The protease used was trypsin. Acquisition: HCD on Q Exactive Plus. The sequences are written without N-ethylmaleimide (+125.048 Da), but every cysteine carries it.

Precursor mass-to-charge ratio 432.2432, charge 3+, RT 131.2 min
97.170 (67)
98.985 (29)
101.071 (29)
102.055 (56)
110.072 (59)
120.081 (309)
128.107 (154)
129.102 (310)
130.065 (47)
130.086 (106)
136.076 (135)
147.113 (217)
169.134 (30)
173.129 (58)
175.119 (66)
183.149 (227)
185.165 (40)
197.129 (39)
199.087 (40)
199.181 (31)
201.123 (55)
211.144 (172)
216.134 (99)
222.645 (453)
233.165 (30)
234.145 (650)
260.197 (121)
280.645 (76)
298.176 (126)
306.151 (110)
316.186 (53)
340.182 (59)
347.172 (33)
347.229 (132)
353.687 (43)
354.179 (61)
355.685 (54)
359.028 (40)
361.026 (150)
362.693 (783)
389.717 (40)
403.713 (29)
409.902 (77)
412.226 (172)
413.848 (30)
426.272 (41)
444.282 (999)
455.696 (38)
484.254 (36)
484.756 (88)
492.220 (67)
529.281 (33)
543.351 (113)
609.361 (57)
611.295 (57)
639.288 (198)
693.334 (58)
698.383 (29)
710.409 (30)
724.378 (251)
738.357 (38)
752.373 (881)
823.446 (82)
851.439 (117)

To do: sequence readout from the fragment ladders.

Neutral mass 1293.708 Da (precursor m/z 432.2432, 3+).

y ladder (C-terminus first), start = water + proton (19.018):
y1 147.113: +128.095 = K
y2 234.145: +87.032 = S
y3 347.229: +113.084 = L/I
y4 444.282: +97.053 = P
y5 543.351: +99.069 = V
Remaining mass between the last y ion and MH+: 751.36 = a gap, not read here

The b series is read from the N-terminus and starts from a proton (1.007):
b? 492.220: +491.213 = a gap, not read here
b? 639.288: +147.068 = F
b? 752.373: +113.085 = L/I
b? 851.439: +99.066 = V

That gives (491.213 Da)FLVPLSK; these steps do not settle the rest. Leu and Ile weigh the same, so both are written L.

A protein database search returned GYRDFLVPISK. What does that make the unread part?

491.213 Da is GYRD, whose residues add up to 491.213.
Calculated mass 1293.708 Da; observed 1293.708 Da.

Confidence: 99%
Peak identities:
  120.081 imm. F
  129.102 y1-H2O
  130.086 y1-NH3
  136.076 imm. Y
  147.113 y1
  169.134 int VP-CO
  173.129 int IS-CO
  183.149 int PI-CO
  197.129 int VP
  201.123 int IS
  211.144 int PI
  216.134 y2-H2O
  222.645 y4(2+)
  234.145 y2
  298.176 int PIS
  347.229 y3
  426.272 y4-H2O
  444.282 y4
  492.220 b4
  543.351 y5
  611.295 a5
  639.288 b5
  724.378 a6
  752.373 b6
  823.446 a7
  851.439 b7